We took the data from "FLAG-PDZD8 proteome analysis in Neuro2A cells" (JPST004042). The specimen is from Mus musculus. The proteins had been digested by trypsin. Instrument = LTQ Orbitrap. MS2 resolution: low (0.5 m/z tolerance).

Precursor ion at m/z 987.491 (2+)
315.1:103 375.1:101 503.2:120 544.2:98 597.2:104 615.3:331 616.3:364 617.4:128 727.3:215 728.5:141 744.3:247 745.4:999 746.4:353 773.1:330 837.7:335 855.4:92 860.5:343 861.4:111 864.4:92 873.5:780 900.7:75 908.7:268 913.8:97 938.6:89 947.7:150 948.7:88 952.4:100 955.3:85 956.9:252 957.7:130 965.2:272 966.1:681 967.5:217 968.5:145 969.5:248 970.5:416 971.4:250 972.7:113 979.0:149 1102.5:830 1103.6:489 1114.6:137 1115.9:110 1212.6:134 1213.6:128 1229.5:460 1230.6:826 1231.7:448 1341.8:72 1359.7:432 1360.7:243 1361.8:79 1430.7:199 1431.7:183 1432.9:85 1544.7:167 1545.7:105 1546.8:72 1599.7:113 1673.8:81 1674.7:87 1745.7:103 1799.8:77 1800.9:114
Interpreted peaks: y3 +AER (375.1), y4 +K (503.2), y5 +L (616.3), y6 +E (745.4), y7 +D (860.5), y9 +IE (1102.5), y10 +K (1230.6), y11 +E (1359.7), y12 +A (1430.7), y13 +N (1544.7), y13^2 (773.1), y14 +E (1673.8), y14^2 (837.7), y16^2 +AA (908.7), b5 (544.2), b6 +A (615.3), b7 +E (744.3), b10 +KIE (1114.6), b11 +D (1229.5), b14 +ELK (1599.7), b16 +AE (1799.8), b16^2 (900.7), y10-H2O (1212.6), y11-H2O (1341.8), b6-H2O (597.2), b7-NH3 (727.3), b8-NH3 (855.4), b9-H2O (967.5), y5 iso1 (617.4), y6 iso1 (746.4), y7 iso1 (861.4), y9 iso1 (1103.6), y10 iso1 (1231.7), y11 iso1 (1360.7), y12 iso1 (1431.7), y13 iso1 (1545.7), y14 iso1 (1674.7)
Proposed sequence: [Carbamidomethyl]-TAAENAEKIEDELKAER
Match probability: 85%
Mods: carbamidomethylation on the N-terminus; Share of listed intensity explained: 66%; Backbone bonds with an ion: 13 of 16; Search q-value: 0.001; Order not fixed by the main ion series: I9-E10, A15-E16